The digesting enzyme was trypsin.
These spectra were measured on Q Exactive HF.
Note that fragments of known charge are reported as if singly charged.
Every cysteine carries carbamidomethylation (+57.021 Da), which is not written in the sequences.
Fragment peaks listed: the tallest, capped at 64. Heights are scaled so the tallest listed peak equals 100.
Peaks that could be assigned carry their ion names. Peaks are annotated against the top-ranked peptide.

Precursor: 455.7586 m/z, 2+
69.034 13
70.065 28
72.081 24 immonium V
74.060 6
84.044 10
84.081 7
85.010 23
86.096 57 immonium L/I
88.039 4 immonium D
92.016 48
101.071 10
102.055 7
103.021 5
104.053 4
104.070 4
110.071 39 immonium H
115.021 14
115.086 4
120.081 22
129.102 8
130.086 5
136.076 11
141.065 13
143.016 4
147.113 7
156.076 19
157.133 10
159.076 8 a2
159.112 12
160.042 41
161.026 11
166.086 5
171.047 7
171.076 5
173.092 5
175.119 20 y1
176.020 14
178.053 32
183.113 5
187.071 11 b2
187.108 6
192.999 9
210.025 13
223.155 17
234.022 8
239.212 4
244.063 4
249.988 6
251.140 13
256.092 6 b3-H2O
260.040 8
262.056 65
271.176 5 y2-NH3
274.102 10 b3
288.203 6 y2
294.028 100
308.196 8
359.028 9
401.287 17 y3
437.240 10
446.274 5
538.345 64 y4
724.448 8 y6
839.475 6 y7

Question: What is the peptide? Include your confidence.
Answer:
1. ADSVHLIR (high)

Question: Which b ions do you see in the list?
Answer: b2 and b3.

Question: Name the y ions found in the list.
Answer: y1, y2, y3, y4, y6 and y7.

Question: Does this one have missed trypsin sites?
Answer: No.